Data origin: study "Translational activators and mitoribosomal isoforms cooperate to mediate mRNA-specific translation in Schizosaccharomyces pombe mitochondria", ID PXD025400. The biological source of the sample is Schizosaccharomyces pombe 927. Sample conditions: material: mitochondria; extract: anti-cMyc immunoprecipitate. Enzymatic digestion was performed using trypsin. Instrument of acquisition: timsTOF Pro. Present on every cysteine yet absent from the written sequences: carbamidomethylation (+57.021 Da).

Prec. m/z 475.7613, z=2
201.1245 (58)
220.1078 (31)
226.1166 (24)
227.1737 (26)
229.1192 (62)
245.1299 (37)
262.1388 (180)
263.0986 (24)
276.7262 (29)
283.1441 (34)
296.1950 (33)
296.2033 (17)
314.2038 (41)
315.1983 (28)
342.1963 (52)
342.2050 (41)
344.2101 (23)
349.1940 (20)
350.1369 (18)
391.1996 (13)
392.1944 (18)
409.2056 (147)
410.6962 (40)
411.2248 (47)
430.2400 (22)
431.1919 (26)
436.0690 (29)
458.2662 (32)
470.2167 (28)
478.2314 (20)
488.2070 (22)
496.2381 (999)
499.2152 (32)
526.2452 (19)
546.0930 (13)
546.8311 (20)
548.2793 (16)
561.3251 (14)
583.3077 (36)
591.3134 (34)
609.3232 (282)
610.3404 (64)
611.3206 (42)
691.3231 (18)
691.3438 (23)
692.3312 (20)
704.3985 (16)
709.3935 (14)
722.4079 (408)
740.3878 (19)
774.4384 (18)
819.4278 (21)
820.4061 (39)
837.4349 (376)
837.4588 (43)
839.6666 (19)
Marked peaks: 201.1245 -> a2; 227.1737 -> internal-LI; 229.1192 -> b2; 262.1388 -> y2; 314.2038 -> a3; 342.2050 -> b3; 350.1369 -> internal-SFD; 391.1996 -> y3-H2O; 409.2056 -> y3; 478.2314 -> y4-H2O; 496.2381 -> y4; 591.3134 -> y5-H2O; 609.3232 -> y5; 704.3985 -> y6-H2O; 722.4079 -> y6; 819.4278 -> y7-H2O; 820.4061 -> y7-NH3; 837.4349 -> y7
Assignment: LDLISFDK
Chance of being right: 99%
Modifications: none | Chemical formula: C44H71N9O14 | Mass error: -4.2 ppm | Intensity explained: 73% | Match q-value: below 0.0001 | Source protein: Probable cation-transporting ATPase C1672.11c (SPCC1672.11c, O74431) | Taxon: Schizosaccharomyces pombe | Residues whose order the peaks leave open: D7-K8